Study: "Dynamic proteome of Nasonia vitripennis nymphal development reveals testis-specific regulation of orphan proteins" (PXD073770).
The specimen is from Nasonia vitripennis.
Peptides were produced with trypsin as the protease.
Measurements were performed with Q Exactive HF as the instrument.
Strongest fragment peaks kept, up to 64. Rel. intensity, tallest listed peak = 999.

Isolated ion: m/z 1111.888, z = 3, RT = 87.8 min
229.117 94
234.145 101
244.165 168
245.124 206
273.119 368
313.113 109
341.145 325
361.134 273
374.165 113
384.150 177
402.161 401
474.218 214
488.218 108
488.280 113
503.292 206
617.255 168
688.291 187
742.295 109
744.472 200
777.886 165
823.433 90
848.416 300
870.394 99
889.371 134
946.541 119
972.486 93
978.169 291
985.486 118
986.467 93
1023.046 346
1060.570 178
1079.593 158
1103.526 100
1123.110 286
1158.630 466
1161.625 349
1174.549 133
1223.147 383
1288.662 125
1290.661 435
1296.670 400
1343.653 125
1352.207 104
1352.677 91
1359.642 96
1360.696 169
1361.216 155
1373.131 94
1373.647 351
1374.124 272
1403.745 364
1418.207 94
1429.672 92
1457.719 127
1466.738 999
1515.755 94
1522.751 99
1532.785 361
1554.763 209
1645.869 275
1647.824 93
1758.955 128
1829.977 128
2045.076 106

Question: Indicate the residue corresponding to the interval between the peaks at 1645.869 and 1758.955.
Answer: Here the gap is 113.086, a match for leucine or isoleucine (L/I) with its residue mass of 113.084.

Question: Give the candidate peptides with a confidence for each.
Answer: SGGAEPDQFEASISQALLELETNSDLKSQLR, probability 99%

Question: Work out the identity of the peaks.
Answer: internal DL at 229.117, a4 at 245.124, b4 at 273.119, internal PDQ at 341.145, a5 at 374.165, b5-H2O at 384.150, b5 at 402.161, y4 at 503.292, internal PDQFE at 617.255, internal PDQFEA at 688.291, b8 at 742.295, y6 at 744.472, y14++ at 823.433, b9 at 889.371, y8 at 946.541, y18++ at 1023.046, y9 at 1060.570, y19++ at 1079.593, y20++ at 1123.110, y21++ at 1158.630, y10 at 1161.625, y22++ at 1223.147, y11 at 1290.661, y23++ at 1296.670, y24-NH3++ at 1352.207, y24++ at 1360.696, y12 at 1403.745, y25++ at 1418.207, y26-H2O++ at 1457.719, y26++ at 1466.738, y13-NH3 at 1515.755, y27-NH3++ at 1522.751, y13 at 1532.785, y14 at 1645.869, y15 at 1758.955, y16 at 1829.977, y18 at 2045.076

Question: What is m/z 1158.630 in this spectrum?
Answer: The identity of the m/z 1158.630 peak is y21++: the last 21 residues (ASISQALLELETNSDLKSQLR), charge 2+.

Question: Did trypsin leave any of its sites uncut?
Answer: 1 left uncut: after K27.

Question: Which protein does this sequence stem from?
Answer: 40S ribosomal protein S7 (100114772, A0A7M7QMA7), residues 12 to 42.

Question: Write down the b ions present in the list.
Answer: b4, b5, b8 and b9.